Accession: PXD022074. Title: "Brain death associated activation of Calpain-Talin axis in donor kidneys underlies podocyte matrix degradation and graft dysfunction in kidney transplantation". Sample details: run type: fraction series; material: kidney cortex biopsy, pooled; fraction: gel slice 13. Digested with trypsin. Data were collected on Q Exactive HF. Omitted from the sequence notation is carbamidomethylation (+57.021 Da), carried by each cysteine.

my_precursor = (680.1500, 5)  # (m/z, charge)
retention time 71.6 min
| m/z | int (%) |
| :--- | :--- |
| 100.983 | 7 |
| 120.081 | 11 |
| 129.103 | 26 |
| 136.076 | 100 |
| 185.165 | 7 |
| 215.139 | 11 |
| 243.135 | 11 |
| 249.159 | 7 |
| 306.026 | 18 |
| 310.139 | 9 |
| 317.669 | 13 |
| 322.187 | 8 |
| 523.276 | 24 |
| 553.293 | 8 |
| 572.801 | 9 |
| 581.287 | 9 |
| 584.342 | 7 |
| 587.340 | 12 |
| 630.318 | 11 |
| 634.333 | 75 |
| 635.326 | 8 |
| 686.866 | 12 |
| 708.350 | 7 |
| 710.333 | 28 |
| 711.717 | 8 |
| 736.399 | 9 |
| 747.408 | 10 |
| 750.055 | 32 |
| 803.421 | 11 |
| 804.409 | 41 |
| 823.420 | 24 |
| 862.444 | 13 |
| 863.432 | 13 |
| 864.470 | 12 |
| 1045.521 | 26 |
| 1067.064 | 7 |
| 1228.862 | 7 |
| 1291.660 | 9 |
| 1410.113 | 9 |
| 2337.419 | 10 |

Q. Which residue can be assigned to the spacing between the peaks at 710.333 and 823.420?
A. That is a gap of 113.087, so it matches leucine or isoleucine (L/I) (residue mass 113.084).

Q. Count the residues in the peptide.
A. 28 residues long.

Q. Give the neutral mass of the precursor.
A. The value is 3395.714 Da, the product of (m/z − 1.00728) and 5.

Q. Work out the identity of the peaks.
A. 322.19: y2 +FR; 587.34: y4 +KH; 803.42: y6 +TD; 523.28: y8++ +LE; 572.80: y9++ +V; 630.32: y10++ +D; 686.87: y11++ +I; 736.40: y12++ +V; 864.47: y14++ +KQ; 1067.06: y17++ +EYL; 711.72: y17+++; 750.06: y18+++ +D; 804.41: y19+++ +Y; 243.14: b2 +IE; 710.33: b7; 823.42: b8 +L; 215.14: a2; 310.14: internal-PPD; 120.08: immonium F; 136.08: immonium Y

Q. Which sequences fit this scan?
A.
- IEPPDTGLYYDEYLKQVIDVLETDKHFR	very likely

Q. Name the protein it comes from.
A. Nucleobindin-2 (NUCB2, P80303), residues 45 to 72.